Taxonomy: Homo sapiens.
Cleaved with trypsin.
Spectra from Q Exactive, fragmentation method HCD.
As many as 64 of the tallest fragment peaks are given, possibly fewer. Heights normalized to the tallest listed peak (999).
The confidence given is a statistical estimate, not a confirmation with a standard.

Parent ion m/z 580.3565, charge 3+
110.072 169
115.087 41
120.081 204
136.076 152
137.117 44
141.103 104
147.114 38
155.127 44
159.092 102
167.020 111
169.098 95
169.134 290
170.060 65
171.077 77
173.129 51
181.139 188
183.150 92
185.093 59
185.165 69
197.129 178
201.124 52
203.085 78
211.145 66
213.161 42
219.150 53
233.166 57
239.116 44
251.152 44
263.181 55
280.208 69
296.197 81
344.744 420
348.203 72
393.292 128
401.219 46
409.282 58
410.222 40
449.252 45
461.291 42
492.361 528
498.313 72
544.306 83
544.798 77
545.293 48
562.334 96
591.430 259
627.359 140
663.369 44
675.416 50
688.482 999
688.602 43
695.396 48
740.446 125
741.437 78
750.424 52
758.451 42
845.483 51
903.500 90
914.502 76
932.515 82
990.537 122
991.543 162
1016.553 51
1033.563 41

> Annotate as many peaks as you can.
181.139,y1 +R[+6.0201]
280.208,y2 +V
393.292,y3 +L
492.361,y4 +V
591.430,y5 +V
688.482,y6 +P
344.744,y6^2
211.145,b2 +LP
461.291,b4 +LH
562.334,b5 +T
675.416,b6 +L
263.181,y2-17
758.451,b7-18
845.483,b8-18
932.515,b9-18
1033.563,b10-18
183.150,a2
169.134,PV-28 internal
185.165,VL-28 internal
197.129,PV internal
213.161,VL internal
239.116,HT internal
251.152,LH internal
296.197,PVV internal
348.203,PLH internal
409.282,PVVL internal
449.252,PLHT internal
110.072,imm. H

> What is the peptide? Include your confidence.
LPLHTLTSSTPVVLVR[+6.0201] [99%]

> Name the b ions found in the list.
b2, b4, b5 and b6.

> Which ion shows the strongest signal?
The signal at m/z 688.482 corresponds to y6, namely the last 6 residues (PVVLVR), charge 1+.